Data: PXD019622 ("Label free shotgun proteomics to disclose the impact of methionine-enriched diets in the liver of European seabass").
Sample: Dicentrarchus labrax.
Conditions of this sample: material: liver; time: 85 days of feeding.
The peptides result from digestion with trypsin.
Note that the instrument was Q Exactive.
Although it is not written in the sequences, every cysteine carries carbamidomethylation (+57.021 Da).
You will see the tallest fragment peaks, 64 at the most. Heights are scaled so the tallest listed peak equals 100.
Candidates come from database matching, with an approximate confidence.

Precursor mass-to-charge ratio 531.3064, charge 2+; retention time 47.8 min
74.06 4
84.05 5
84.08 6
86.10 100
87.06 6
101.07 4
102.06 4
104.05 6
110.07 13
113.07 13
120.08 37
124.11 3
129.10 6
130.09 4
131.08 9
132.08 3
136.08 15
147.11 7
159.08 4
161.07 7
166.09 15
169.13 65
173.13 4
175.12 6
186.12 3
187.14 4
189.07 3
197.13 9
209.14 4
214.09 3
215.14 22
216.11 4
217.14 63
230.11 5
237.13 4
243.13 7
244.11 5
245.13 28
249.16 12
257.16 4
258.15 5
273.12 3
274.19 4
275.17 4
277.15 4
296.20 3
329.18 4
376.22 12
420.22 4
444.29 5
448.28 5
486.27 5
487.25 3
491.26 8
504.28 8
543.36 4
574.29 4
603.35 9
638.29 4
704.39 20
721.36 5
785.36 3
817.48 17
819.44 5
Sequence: LMITVQTQK
Est. probability: 99%
Chemical formula: C46H84N12O14S; Monoisotopic mass: 1060.5951 Da; Mass error: +3.0 ppm; Bonds covered: 7 of 8; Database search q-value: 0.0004; Stretches of unproven order: L1-M2
Fragment ions:
* 86.10 = imm L/I
* 217.14 = a2
* 245.13 = b2
* 215.14 = internal-IT
* 704.39 = y6
* 817.48 = y7
* 376.22 = y3
* 603.35 = y5
* 197.13 = internal-IT-H2O
* 504.28 = y4
* 147.11 = y1
* 129.10 = y1-H2O
* 84.08 = imm K-NH3
* 104.05 = imm M
* 84.05 = imm Q-NH3
* 258.15 = y2-NH3
* 486.27 = y4-H2O
* 230.11 = internal-QT
* 187.14 = internal-IT-CO
* 130.09 = y1-NH3
* 257.16 = y2-H2O
* 329.18 = internal-TVQ
* 275.17 = y2
* 74.06 = imm T
* 101.07 = imm Q
* 487.25 = y4-NH3